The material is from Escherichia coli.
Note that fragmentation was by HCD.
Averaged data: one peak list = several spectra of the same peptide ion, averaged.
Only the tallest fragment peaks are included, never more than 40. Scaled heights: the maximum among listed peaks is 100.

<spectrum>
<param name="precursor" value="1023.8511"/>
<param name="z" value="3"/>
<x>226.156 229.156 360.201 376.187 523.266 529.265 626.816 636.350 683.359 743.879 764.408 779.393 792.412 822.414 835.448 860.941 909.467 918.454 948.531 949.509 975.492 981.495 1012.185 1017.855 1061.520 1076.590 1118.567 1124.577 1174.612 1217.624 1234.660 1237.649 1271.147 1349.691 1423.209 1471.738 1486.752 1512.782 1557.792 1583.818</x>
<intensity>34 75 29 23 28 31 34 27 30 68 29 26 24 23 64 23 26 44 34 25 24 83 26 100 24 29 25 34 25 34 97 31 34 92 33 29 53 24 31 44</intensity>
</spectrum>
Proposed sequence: KPTSDGHVTSLELFAHDGTQIAQLYGQR (prob. 0.99)
Theoretical neutral mass: 3068.5316 Da
Explained intensity: 72%
Stretches of unproven order: K1-P2, T3-D5, G6-V8, T9-E12, G18-T19, G26-R28
Identified fragments:
precursor-H2O^3: 1017.855
y11: 1234.660
y12: 1349.691
y13^2: 743.879
y7: 835.448
y13: 1486.752
b17^2: 918.454
b15: 1583.818
y8: 948.531
b12^2: 626.816
y23^2: 1271.147
y20^2: 1124.577
b2: 226.156
b5: 529.265
y14: 1557.792
b13^2: 683.359
y6: 764.408
y3: 360.201
y9: 1076.590
y4: 523.266
y5: 636.350
y14^2: 779.393
y16^2: 909.467
b15^2: 792.412
b20^2: 1061.520
b14: 1512.782
b8: 822.414
b16^2: 860.941